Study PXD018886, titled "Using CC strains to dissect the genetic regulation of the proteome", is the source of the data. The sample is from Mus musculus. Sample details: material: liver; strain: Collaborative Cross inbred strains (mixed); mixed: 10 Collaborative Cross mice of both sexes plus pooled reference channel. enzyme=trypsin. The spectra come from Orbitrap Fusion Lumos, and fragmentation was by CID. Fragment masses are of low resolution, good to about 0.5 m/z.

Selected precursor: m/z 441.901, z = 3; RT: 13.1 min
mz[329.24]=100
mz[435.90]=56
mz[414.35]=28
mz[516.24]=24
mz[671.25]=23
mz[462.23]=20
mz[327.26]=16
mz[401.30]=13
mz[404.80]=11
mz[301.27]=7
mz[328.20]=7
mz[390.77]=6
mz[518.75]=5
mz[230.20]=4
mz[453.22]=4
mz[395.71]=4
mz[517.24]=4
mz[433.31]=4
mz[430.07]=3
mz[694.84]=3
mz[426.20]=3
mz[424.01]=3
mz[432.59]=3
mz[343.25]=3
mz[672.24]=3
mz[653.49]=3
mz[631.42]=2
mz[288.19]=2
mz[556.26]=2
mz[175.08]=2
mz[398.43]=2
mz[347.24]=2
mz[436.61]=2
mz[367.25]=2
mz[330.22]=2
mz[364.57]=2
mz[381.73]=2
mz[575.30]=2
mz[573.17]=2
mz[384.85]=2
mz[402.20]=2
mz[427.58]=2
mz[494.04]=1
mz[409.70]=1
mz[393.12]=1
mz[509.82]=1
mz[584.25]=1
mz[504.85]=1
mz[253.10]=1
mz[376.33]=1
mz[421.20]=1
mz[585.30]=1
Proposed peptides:
#1 (+229.16)-YYDHDLLR 99%
Chemical formula: C58[13C]4H91N14[15N]O17; Calculated mass: 1322.6822 Da; Intensity explained: 45%; Bonds covered: 6 of 7; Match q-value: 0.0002; From protein: Solute carrier organic anion transporter family member 2B1 (Slco2b1, Q8BXB6); Location: 630-637; Observed mass: 1322.681 Da; Order not fixed by the main ion series: Y1-Y2
What each peak is: y1 = 175.08 | y2 = 288.19 | y5(2+) = 327.26 | y3 = 401.30 | y3 iso1 = 402.20 | b4(2+) = 404.80 | precursor-H2O(3+) = 435.90 | b5(2+) = 462.23 | y4 = 516.24 | y4 iso1 = 517.24 | b6(2+) = 518.75 | b2 = 556.26 | b3 = 671.25 | b3 iso1 = 672.24